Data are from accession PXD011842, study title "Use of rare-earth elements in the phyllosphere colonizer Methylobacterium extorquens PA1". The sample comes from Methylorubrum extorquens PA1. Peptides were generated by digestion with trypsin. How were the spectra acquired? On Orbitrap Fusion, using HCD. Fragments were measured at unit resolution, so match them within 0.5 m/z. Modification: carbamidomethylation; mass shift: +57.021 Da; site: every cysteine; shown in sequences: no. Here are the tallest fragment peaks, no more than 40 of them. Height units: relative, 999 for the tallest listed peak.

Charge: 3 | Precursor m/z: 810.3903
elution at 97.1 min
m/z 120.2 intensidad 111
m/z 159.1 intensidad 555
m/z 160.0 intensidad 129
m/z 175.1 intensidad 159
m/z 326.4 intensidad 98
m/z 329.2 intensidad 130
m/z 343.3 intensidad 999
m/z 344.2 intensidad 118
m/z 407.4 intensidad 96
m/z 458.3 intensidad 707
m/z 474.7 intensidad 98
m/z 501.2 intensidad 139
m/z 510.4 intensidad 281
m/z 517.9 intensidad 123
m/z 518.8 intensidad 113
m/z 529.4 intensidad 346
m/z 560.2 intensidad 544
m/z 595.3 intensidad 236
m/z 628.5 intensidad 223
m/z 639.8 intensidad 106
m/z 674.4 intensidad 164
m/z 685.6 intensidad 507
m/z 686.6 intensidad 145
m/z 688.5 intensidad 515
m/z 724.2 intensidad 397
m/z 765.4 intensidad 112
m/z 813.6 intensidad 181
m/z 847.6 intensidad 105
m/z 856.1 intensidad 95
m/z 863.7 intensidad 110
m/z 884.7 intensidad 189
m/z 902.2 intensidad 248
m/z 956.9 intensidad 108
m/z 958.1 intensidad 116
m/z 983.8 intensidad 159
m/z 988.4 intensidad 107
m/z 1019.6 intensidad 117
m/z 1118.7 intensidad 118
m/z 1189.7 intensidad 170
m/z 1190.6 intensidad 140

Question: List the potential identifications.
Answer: RMDDDLSDAVAWAVAQGVADPAR [99%]

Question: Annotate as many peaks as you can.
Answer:
ion	m/z
y3	343.3
y4	458.3
imm. W	159.1
b12²⁺	688.5
y7	685.6
b13²⁺	724.2
y5	529.4
b9²⁺	510.4
b11²⁺	595.3
y6	628.5
y9	884.7
y8	813.6
b11	1189.7
y1	175.1
y10	983.8
y7+i	686.6
b11+i	1190.6
b10	1118.7
b9	1019.6
y19²⁺	956.9
b8²⁺	474.7
y3-NH3	326.4
y8²⁺	407.4

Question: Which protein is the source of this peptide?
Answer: S9 family peptidase (KEC54_01255, A0AAX3WIF9), residues 432 to 454; it is shared, with other genes numbering 3.

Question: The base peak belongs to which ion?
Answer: Peak at m/z 343.3, assigned y3: the last 3 residues (PAR), charge 1+.

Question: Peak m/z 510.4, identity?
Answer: mz=510.4; ion=b9²⁺; description=the first 9 residues (RMDDDLSDA), charge 2+